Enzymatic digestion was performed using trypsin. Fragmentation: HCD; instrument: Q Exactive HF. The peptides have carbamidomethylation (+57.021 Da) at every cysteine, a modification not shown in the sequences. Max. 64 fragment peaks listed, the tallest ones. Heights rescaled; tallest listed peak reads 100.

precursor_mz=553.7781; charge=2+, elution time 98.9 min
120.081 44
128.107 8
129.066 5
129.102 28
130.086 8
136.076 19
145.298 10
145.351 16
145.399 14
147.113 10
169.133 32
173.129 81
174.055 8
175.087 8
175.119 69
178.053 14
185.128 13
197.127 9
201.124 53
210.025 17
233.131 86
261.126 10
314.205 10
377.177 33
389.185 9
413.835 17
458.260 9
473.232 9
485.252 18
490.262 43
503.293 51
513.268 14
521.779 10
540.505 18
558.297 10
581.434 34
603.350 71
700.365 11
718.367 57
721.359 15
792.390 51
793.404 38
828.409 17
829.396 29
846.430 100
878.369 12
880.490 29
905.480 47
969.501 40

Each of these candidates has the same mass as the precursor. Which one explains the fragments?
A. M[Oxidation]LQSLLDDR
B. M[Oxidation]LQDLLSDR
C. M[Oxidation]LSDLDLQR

Candidate B: M[Oxidation]LQDLLSDR.

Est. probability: 99%
Peak annotations: y1 (175.119); b2-CH4SO (197.127); a2 (233.131); b2 (261.126); internal LLS (314.205); y3 (377.177); b3 (389.185); y4-NH3 (473.232); y4 (490.262); parent-CH4SO 2+ (521.779); y5 (603.350); y6-H2O (700.365); y6 (718.367); y7-NH3 (829.396); y7 (846.430)